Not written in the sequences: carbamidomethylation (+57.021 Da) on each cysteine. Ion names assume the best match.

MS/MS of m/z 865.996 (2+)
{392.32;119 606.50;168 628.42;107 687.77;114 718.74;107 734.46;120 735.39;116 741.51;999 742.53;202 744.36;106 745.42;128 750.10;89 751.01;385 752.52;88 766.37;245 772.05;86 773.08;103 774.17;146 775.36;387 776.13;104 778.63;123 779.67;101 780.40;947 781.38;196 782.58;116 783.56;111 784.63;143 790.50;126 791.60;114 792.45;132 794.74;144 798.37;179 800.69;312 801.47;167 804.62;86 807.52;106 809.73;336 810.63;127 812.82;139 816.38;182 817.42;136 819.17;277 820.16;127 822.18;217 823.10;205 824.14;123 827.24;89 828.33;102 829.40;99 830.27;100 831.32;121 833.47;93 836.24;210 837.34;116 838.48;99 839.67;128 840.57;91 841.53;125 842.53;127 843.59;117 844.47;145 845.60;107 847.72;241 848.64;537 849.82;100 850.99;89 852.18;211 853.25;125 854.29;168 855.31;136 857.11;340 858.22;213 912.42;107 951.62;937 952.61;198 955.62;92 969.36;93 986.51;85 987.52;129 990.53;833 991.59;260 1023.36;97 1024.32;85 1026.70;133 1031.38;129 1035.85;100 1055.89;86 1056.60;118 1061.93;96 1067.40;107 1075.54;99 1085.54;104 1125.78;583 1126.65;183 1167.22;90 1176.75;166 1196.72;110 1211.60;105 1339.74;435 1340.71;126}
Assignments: 392.32 [y3 +PLY]; 780.40 [y6 +PQY]; 990.53 [y8 +PI]; 628.42 [b6]; 741.51 [b7 +I]; 951.62 [b9 +PI]; 1176.75 [b11 +PQ]; 1339.74 [b12 +Y]; 857.11 [precursor-H2O²⁺]; 742.53 [b7 13C]; 781.38 [y6 13C]; 952.61 [b9 13C]; 991.59 [y8 13C]; 1340.71 [b12 13C]
Assignment: TRTGVLIPIPQYPLY
How sure: confident, 99%
Alternatives: none in contention
Modifications: none
Chemical formula: C83H131N19O21
Calculated mass: 1729.9767 Da
Share of listed intensity explained: 32%
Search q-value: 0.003
Species: Homo sapiens

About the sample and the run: In terms of species, the sample is from Homo sapiens. Recorded for this sample: method: Orbitrap Fusion Lumos, chymotrypsin digest, CID. The sample was digested using chymotrypsin. Fragment ions were generated by CID. MS2 resolution: low (0.5 m/z tolerance).